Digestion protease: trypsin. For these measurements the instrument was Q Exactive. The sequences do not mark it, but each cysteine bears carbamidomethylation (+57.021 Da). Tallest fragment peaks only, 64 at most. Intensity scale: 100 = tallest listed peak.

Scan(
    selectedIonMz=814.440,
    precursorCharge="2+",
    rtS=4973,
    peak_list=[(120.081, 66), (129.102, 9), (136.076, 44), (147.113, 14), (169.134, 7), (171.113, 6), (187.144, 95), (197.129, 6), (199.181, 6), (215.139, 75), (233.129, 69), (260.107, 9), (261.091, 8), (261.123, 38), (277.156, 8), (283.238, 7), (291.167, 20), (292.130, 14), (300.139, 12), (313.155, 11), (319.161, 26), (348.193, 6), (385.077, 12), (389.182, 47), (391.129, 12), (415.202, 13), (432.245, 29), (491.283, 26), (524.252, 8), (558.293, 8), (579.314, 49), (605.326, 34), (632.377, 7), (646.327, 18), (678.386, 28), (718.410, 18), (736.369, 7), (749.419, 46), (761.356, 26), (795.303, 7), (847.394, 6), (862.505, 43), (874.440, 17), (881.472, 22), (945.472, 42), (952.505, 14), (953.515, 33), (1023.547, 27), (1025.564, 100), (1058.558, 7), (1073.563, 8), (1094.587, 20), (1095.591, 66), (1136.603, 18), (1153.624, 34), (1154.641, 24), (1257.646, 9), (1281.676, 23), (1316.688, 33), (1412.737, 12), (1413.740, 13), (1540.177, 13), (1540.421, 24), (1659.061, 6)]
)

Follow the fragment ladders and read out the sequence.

For the precursor at m/z 814.440 in charge state 2+, the neutral mass is 1626.865 Da.

In the y series, reading runs from the C-terminus and begins at water plus a proton (19.018):
y1 147.113: +128.095 = K
y3 319.161: +172.048 = possibly D + G (order not shown)
y4 432.245: +113.084 = L/I
y5 579.314: +147.069 = F
y6 678.386: +99.072 = V
y7 749.419: +71.033 = A
y8 862.505: +113.086 = L/I
y9 1025.564: +163.059 = Y
y10 1153.624: +128.060 = Q
y11 1316.688: +163.064 = Y
y12 1413.740: +97.052 = P
From the last y ion to the intact peptide (MH+): 214.13 = possibly L/I + T (order not shown)

Combined: [214.13 Da]PYQYLAVFL[172.048 Da]K. These steps give only the mass of each gap. I and L are not distinguished.

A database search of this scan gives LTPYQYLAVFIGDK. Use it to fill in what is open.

LT accounts for the 214.13 gap (calc. 214.132).
GD accounts for the 172.048 gap (calc. 172.048).
Peptide mass: 1626.866 Da (calculated).

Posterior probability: 99%
Interpreted peaks: 147.113 y1, 319.161 y3, 432.245 y4, 579.314 y5, 678.386 y6, 749.419 y7, 862.505 y8, 1025.564 y9, 1153.624 y10, 1316.688 y11, 1413.740 y12, 215.139 b2, 129.102 y1-H2O, 1136.603 y10-NH3, 197.129 b2-H2O, 187.144 a2, 171.113 internal AV, 233.129 internal PY-CO, 261.123 internal PY, 277.156 internal YL, 292.130 internal YQ, 348.193 internal YLA, 389.182 internal PYQ, 736.369 internal PYQYLA, 120.081 imm(F), 136.076 imm(Y)
Probably co-isolated: TLMSVAAAYLNSLSGK (2+), giving 291.167 y3, 491.283 y5, 605.326 y6, 718.410 y7, 881.472 y8, 952.505 y9, 1023.547 y10, 1094.587 y11